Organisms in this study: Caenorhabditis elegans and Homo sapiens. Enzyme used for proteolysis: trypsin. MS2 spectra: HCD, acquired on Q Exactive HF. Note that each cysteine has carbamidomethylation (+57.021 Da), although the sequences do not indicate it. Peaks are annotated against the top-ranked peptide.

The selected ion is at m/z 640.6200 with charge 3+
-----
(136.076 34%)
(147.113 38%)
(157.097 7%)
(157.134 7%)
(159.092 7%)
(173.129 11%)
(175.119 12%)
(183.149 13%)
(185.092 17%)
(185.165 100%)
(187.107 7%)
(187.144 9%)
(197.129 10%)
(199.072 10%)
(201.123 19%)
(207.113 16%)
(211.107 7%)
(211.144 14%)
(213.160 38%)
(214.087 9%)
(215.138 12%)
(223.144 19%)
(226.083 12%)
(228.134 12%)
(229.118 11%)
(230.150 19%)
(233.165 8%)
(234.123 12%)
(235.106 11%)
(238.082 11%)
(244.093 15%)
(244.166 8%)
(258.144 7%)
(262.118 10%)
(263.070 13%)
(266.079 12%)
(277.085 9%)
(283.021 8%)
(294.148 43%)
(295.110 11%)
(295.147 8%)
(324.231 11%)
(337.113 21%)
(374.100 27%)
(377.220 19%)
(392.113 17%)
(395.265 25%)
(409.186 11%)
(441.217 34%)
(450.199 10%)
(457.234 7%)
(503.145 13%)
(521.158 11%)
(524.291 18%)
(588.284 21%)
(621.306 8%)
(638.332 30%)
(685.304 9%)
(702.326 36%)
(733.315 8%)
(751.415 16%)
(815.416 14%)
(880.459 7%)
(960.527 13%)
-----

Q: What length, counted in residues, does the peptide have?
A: 15 residues in total.

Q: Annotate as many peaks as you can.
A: 147.113 y1 +K; 294.148 y2 +M(ox); 441.217 y3 +F; 588.284 y4 +F; 702.326 y5 +N; 815.416 y6 +L; 213.160 b2 +VI; 457.234 b4 +ED; 733.315 b6 +M(ox)E; 230.150 y2-CH4SO; 377.220 y3-CH4SO; 524.291 y4-CH4SO; 638.332 y5-CH4SO; 685.304 y5-NH3; 751.415 y6-CH4SO; 880.459 y7-CH4SO; 185.165 a2; 374.100 internal EDM(ox)-H2O; 392.113 internal EDM(ox); 409.186 internal NFF; 521.158 internal EDM(ox)E

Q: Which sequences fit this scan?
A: VIEDM(ox)EENELNFFM(ox)K
Assignment confidence: 99%

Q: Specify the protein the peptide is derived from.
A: NADH dehydrogenase [ubiquinone] 1 beta subcomplex subunit 10 (ndub-10, Q93831, Caenorhabditis elegans), residues 131 to 145.

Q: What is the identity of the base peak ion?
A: m/z 185.165 is assigned as a2, that is, the first 2 residues (VI), charge 1+, minus CO.